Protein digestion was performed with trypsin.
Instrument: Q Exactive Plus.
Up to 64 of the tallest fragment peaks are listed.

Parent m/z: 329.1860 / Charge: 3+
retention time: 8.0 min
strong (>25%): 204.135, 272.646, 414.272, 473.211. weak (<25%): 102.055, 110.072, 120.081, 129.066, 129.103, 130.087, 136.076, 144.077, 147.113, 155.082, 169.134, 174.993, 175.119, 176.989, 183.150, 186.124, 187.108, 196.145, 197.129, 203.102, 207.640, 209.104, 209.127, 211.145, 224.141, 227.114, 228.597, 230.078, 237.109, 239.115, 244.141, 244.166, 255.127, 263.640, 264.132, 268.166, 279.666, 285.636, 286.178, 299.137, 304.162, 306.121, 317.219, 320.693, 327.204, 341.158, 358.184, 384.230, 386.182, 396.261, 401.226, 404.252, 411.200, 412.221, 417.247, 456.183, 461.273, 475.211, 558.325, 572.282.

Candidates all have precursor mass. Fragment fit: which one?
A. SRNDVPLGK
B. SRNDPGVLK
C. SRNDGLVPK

A, peptide SRNDVPLGK. Matched b and y ions by option: 10 for A, 6 for B and 6 for C.

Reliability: very high
Labelled peaks: 147.113 -> y(1) | 204.135 -> y(2) | 317.219 -> y(3) | 414.272 -> y(4) | 207.640 -> y(4)²⁺ | 244.141 -> b(2) | 358.184 -> b(3) | 473.211 -> b(4) | 237.109 -> b(4)²⁺ | 572.282 -> b(5) | 129.103 -> y(1)-H2O | 130.087 -> y(1)-NH3 | 186.124 -> y(2)-H2O | 187.108 -> y(2)-NH3 | 396.261 -> y(4)-H2O | 227.114 -> b(2)-NH3 | 341.158 -> b(3)-NH3 | 456.183 -> b(4)-NH3 | 228.597 -> b(4)-NH3²⁺ | 169.134 -> int VP-CO | 183.150 -> int PL-CO | 197.129 -> int VP | 211.145 -> int PL | 230.078 -> int ND | 268.166 -> int PLG | 386.182 -> int RND